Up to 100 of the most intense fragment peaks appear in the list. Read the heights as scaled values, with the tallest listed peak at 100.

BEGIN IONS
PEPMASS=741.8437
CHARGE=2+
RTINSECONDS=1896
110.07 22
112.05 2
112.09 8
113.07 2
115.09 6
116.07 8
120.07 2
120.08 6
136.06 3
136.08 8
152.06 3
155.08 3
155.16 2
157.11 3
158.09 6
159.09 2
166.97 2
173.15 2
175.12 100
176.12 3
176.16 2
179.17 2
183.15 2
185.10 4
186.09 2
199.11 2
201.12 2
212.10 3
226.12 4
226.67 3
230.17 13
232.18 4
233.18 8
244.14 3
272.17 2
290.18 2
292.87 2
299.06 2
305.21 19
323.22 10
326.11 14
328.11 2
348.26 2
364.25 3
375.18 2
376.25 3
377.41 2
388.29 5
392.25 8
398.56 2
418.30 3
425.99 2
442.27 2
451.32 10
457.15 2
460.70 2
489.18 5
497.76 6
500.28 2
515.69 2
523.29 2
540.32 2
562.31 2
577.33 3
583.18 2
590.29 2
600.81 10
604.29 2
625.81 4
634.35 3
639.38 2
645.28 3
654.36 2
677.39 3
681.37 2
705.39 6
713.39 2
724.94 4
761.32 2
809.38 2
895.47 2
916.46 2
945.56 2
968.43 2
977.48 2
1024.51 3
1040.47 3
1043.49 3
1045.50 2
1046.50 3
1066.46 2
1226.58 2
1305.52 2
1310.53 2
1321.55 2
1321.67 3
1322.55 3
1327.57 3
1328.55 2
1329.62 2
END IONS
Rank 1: [+304.2071]-SMWERYC[+47.9847]R [0.90]
Molecular formula: C56[13C]7H96N16[15N]2O19S2
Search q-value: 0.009
Observed mass: 1481.673 Da
Stretches of unproven order: W3-E4
Interpreted peaks: Imm-R-NH3 112.09; Imm-Y 136.08; y1-H2O+ 157.11; y1-NH3+ 158.09; Imm-W 159.09; y1+ 175.12; tag ion 305.21; y2+ 326.11; a1+ 364.25; b1+ 392.25; y3+ 489.18; b5++ 497.76; b2+ 523.29; y4+ 645.28; a3+ 681.37; b5-NH3+ 977.48

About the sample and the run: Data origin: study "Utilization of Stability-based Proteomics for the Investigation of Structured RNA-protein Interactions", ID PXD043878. Species of origin: Homo sapiens. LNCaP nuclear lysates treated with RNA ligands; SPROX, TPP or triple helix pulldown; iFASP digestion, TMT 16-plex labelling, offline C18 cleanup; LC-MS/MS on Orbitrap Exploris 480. The sample: strain: LNCaP; material: nuclear lysate. The proteins had been digested by trypsin. Fragmentation was carried out by HCD, with Orbitrap Exploris 480 as the instrument.